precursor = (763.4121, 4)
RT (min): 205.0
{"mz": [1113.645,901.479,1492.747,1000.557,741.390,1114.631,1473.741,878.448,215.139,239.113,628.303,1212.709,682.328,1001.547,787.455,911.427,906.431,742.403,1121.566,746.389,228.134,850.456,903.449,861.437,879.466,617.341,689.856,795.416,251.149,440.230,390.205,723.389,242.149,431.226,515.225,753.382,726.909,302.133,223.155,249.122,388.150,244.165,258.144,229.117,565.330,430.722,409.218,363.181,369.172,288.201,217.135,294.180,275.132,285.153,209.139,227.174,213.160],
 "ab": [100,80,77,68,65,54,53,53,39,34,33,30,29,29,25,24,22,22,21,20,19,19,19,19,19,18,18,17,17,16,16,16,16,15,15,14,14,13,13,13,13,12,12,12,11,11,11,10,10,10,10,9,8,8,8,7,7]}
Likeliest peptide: HTFEIIHLLSGENPIHVLVNAVLNSGAR (probable, 90%)
Molecular formula: C137H220N40O39; Calculated mass: 3049.6461 Da; Precursor error: -8.8 ppm; Matched intensity: 54%; From protein: Putative 40s ribosomal protein S5 (G4V605); Taxon: Schistosoma mansoni; Neutral mass: 3049.619 Da; Order taken from the database: H1-T2, F3-E4, L8-N13, P14-H16, A21-V22, L23-N24, S25-R28
Annotation: y11+ = 1113.645, y9+ = 901.479, y10+ = 1000.557, b6+ = 741.390, b13-H2O+ = 1473.741, b7+ = 878.448, b2+ = 239.113, b5+ = 628.303, y12+ = 1212.709, y8+ = 787.455, b13++ = 746.389, int. LN = 228.134, a7+ = 850.456, y6+ = 617.341, int. IH = 251.149, y4+ = 390.205, b6-H2O+ = 723.389, b4+ = 515.225, int. IH-CO = 223.155, int. TF = 249.122, int. LSG = 258.144, b7-H2O++ = 430.722, int. II = 227.174, int. VL = 213.160

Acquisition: Derived from Schistosoma mansoni. Experimental condition: material: male head; time: adult, 45 days after mouse infection; sex: male. Proteins were digested with trypsin.